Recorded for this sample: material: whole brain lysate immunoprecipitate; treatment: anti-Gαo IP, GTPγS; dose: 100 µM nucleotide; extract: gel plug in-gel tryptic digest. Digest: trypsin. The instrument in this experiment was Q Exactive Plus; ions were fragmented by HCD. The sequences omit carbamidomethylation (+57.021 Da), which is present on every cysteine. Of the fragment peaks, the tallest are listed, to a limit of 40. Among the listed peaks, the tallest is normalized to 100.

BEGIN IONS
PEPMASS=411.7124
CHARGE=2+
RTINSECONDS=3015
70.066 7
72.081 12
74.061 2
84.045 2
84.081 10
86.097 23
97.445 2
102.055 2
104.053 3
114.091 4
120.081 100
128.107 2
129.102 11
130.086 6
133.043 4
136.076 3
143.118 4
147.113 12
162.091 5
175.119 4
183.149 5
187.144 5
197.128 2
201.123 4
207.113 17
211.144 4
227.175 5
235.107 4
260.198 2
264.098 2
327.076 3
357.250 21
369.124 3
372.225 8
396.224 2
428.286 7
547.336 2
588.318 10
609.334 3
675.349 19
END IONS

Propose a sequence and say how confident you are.
FSCAPIK
Chance of being right: 99%

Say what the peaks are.
70.066 P immonium; 84.081 K-17 immonium; 86.097 L/I immonium; 120.081 F immonium; 129.102 y1-18; 130.086 y1-17; 133.043 C(cam) immonium; 147.113 y1; 183.149 int PI-28; 207.113 a2; 211.144 int PI; 235.107 b2; 260.198 y2; 357.250 y3; 428.286 y4; 588.318 y5; 675.349 y6

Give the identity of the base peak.
m/z 120.081 is due to F immonium, that is, the immonium ion of phenylalanine.

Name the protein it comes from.
Neurabin-1 (Ppp1r9a, H3BJD6), residues 460 to 466.